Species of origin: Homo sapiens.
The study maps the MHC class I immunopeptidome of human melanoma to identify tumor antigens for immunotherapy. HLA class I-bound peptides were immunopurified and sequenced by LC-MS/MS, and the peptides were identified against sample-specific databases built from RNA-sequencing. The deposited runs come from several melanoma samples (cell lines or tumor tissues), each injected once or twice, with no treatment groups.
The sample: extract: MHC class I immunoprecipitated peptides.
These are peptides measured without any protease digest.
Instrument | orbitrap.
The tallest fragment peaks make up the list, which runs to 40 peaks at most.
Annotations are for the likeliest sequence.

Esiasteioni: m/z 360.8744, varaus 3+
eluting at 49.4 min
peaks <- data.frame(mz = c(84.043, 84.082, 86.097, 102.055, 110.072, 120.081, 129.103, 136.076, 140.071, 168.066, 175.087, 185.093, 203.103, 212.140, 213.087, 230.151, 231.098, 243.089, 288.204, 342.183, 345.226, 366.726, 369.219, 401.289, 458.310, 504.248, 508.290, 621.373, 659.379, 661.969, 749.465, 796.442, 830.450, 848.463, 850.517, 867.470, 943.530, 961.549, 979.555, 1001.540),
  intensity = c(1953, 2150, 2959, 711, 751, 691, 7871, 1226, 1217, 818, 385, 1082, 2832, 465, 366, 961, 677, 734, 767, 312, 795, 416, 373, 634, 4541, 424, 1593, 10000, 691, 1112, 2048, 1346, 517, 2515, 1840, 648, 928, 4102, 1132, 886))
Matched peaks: 84.082: K-NH3 immonium; 86.097: L/I immonium; 102.055: E immonium; 136.076: Y immonium; 203.103: a2; 212.140: TK-H2O internal; 213.087: b2-H2O; 230.151: TK internal; 231.098: b2; 288.204: y2; 366.726: y6-NH3^2; 401.289: y3; 458.310: y4; 621.373: y5; 749.465: y6; 850.517: y7; 961.549: y8-H2O; 979.555: y8
Plausible peptides:
  TETKYGIRI	almost certain
Mods: none | Molecular formula: C48H81N13O15 | Calculated monoisotopic mass: 1079.5975 Da | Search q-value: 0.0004 | Protein match: Phospholipase D1 (PLD1, Q13393) | Residues: 291-299 | Taxon: Homo sapiens | Measured neutral mass: 1079.601 Da | Order not shown by the fragments: R8-I9